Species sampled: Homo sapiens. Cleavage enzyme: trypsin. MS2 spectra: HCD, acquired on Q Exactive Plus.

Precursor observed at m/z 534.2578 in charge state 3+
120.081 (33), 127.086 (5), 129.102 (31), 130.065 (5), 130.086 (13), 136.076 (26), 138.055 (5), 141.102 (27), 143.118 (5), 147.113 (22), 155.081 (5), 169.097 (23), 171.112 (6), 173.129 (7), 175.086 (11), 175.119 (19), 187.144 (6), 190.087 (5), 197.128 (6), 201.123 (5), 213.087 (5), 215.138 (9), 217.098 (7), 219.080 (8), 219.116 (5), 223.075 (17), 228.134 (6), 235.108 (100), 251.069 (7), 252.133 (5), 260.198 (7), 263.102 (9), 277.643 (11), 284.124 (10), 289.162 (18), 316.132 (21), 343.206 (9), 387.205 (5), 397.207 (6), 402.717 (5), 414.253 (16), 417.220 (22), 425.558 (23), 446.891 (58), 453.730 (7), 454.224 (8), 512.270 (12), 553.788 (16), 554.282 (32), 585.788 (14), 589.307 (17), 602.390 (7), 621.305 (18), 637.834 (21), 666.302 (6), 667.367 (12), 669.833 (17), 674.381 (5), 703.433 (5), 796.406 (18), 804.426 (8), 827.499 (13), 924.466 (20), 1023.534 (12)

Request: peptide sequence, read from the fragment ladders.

For the precursor at m/z 534.2578 in charge state 3+, the neutral mass is 1599.752 Da.

Start at 19.018 (water plus a proton) and follow the y series from the C-terminus:
y1 175.119: +156.101 = R
y? 289.162: +114.043 = a gap consistent with N, or G + G
y? 417.220: +128.058 = Q
y? 554.282: +137.062 = H
y? 667.367: +113.085 = L/I
y? 796.406: +129.039 = E
y? 924.466: +128.060 = Q
y? 1023.534: +99.068 = V
Subtracting the last y ion from MH+: 577.22 = an unassigned stretch

Sequence with mass gaps: <gap 577.22>VQELHQ<gap 114.043>R. Any L could be I.

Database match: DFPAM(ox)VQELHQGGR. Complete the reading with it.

577.22 = DFPAM(ox) (calculated 577.221)
114.043 = GG (calculated 114.043)
The whole peptide comes to 1599.746 Da, against 1599.752 measured.

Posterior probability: 0.99
What each peak is: F immonium = 120.081; internal PA-CO = 141.102; internal PA = 169.097; y1+ = 175.119; internal AM(ox) = 219.080; internal VQ = 228.134; a2+ = 235.108; b2+ = 263.102; y5++ = 277.643; y3+ = 289.162; internal PAM(ox) = 316.132; y4+ = 417.220; y12+++ = 446.891; y8-H2O++ = 453.730; y8-NH3++ = 454.224; y9++ = 512.270; y10-CH4SO++ = 553.788; y5+ = 554.282; y10++ = 585.788; y11-CH4SO++ = 589.307; y11++ = 621.305; y12-CH4SO++ = 637.834; y6+ = 667.367; y12++ = 669.833; y7+ = 796.406; y8+ = 924.466; y9+ = 1023.534